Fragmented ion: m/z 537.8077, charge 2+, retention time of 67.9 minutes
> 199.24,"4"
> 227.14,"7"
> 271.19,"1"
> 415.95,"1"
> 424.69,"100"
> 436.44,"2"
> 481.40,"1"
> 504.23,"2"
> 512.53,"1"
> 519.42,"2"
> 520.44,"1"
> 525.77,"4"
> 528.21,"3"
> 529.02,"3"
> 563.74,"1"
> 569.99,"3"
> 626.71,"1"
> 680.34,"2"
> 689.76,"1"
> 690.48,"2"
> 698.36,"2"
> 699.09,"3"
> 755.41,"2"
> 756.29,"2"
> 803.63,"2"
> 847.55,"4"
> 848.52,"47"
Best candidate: ILPASQFYK[Label:13C(6)15N(2)]
Confidence: likely, 65%
Other possibilities: other (unlikely, 35%)
Observed mass: 1073.601 Da
Labelled peaks:
  199.24 a2
  227.14 b2
  424.69 y7^2
  848.52 y7

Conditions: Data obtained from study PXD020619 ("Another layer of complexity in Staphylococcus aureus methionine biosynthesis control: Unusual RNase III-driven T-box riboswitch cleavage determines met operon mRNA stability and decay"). The sample was prepared from Staphylococcus aureus subsp. aureus str. Newman. Proteolytic enzyme: trypsin. Acquired with CID fragmentation. Expect fragment mass errors of up to 0.5 m/z.